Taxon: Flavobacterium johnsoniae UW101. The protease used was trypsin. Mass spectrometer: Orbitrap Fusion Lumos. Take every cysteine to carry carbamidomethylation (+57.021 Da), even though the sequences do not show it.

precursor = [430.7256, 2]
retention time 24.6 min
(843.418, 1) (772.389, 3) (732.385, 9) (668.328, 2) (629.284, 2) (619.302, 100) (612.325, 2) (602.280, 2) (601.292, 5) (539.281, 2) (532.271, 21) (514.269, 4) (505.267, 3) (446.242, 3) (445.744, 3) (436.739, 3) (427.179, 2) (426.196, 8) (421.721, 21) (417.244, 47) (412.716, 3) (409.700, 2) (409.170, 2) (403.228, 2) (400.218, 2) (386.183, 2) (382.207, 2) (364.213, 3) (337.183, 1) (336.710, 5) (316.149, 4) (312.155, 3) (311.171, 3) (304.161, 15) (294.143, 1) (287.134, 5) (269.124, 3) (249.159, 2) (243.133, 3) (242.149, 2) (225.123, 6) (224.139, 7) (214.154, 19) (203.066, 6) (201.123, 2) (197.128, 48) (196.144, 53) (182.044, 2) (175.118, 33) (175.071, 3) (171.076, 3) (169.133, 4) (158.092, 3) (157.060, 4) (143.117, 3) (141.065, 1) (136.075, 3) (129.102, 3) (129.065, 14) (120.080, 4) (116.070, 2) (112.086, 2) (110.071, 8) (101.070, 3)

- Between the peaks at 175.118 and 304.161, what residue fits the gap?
  Gap of 129.043 observed, consistent with residue mass 129.043 for glutamate (E).

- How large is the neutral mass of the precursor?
  Neutral mass: 859.437 Da; formula: (m/z − 1.00728) × 2.

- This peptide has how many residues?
  7 amino acid residues.

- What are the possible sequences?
  QISDLER
Confidence in the match: very strong

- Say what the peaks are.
  - y1, 175.118
- y2, 304.161
- y3, 417.244
- y4, 532.271
- y5, 619.302
- y6, 732.385
- b2, 242.149
- y1-NH3, 158.092
- y2-NH3, 287.134
- y3-NH3, 400.218
- y5-H2O, 601.292
- y5-NH3, 602.280
- b2-H2O, 224.139
- b2-NH3, 225.123
- b3-H2O, 311.171
- b3-NH3, 312.155
- b4-H2O, 426.196
- b4-NH3, 427.179
- b5-H2O, 539.281
- b6-H2O, 668.328
- a1, 101.070
- a2, 214.154
- p-H2O^2+, 421.721
- int SD-CO, 175.071
- int IS, 201.123
- int SD, 203.066
- int LE, 243.133
- int ISD, 316.149
- immonium R-NH3, 112.086

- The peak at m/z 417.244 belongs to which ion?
  The peak at m/z 417.244 is y3: the last 3 residues (LER), charge 1+.

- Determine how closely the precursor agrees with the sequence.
  Theoretical m/z 430.7272; mass error -3.8 ppm.

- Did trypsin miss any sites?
  No.

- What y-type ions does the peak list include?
  y1, y2, y3, y4, y5 and y6.